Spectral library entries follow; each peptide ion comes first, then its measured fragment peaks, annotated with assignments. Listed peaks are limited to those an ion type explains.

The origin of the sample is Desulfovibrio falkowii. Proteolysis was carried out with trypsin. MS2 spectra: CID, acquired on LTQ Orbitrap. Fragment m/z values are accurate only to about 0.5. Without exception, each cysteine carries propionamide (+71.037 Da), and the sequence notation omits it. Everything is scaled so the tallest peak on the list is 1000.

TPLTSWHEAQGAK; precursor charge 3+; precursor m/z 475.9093
614.57(1000) [y11 2+] / 442.52(968) [y12 3+] / 557.78(302) [y10 2+] /
605.11(200) [b11 2+] / 412.25(174) [b7 2+] / 507.26(165) [y9 2+] /
463.73(117) [y8 2+] / 457.25(112) [y5-NH3] / 146.99(70) [y1]
Assignment confidence: 98%

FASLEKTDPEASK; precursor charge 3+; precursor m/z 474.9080
603.01(1000) [y11 2+] / 559.51(151) [y10 2+] / 638.45(104) [y12 2+] /
493.99(87) [y9-H2O 2+]
Assignment confidence: 90%

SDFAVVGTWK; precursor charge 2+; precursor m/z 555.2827
590.36(1000) [y5] / 689.54(796) [y6] / 760.52(607) [y7] /
619.13(596) [b6] / 546.22(483) [precursor-H2O 2+] / 434.20(476) [y3] /
907.61(415) [y8] / 491.01(401) [y4] / 421.19(191) [b4] /
402.98(148) [b4-H2O] / 454.31(105) [y8 2+]
Assignment confidence: 99%

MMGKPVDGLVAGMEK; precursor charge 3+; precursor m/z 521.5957
650.92(1000) [y13 2+] / 716.33(600) [y14 2+] / 465.27(586) [b9 2+] /
509.50(550) [y10 2+] / 535.15(390) [y5] / 634.12(337) [y6] /
929.42(297) [b9] / 464.08(246) [y4] / 451.32(204) [y9-H2O 2+] /
550.31(120) [b11 2+] / 578.81(101) [b12 2+] / 477.95(92) [y14 3+] /
500.69(77) [y10-H2O 2+] / 430.07(76) [b4-H2O] / 707.29(74) [y14-H2O 2+] /
635.07(60) [y6 isotope]
Assignment confidence: 99%

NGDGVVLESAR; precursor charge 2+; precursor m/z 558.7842
549.69(1000) [precursor-H2O 2+] / 674.30(683) [y6] / 462.28(569) [y4] /
575.31(530) [y5] / 542.15(522) [b6] / 784.46(401) [b8] /
425.22(282) [b5-H2O] / 172.07(242) [b2] / 287.18(204) [b3] /
945.30(181) [y9]
Assignment confidence: 99%